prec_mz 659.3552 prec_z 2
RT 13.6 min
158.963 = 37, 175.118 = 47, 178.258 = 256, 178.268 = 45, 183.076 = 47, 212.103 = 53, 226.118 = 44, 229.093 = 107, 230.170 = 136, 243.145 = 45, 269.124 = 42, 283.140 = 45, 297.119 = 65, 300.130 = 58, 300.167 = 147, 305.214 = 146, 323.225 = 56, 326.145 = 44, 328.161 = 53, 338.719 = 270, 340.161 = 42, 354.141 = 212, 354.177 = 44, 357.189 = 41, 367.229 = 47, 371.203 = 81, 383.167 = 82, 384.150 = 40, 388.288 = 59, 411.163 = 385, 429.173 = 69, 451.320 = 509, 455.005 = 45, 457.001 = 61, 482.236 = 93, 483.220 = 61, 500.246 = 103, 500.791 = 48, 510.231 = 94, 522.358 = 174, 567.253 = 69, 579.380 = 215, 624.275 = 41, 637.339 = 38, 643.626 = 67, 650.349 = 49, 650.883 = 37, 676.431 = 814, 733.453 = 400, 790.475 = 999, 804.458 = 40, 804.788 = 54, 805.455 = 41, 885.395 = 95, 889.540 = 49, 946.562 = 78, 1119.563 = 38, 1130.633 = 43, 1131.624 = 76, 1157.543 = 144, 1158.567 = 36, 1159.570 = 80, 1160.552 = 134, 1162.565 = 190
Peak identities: y1 +K[TMTpro] (451.320), y2 +A (522.358), y3 +G (579.380), y4 +P (676.431), y5 +G (733.453), y6 +G (790.475), y7 +V (889.540), y8 +G (946.562), b6 (429.173), b2-H2O (183.076), b4-H2O (297.119), b5-H2O (354.141), b6-H2O (411.163), b7-H2O (510.231), b8-H2O (567.253), b9-H2O (624.275), prec-H2O++ (650.349), GGP internal (212.103), PGA internal (226.118), GGGG internal (229.093), GGPG internal (269.124), GPGA internal (283.140), whole tag (305.214)
Proposed peptide: EAGGGGVGGPGAK[TMTpro] (90%)
Modifications: a TMTpro tag on K13
Calculated monoisotopic mass: 1316.7009 Da
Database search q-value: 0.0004
Source protein: SERPINE1 mRNA-binding protein 1 (Serbp1, Q9CY58)
Location: 40-52
Protein's organism: Mus musculus
Measured neutral mass: 1316.696 Da

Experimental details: Derived from Mus musculus. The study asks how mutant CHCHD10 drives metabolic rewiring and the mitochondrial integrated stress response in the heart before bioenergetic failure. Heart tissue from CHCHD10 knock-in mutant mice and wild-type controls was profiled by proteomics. The sample: material: heart. Proteins were subjected to digestion with trypsin. MS/MS on Orbitrap Fusion Lumos, fragmentation by HCD.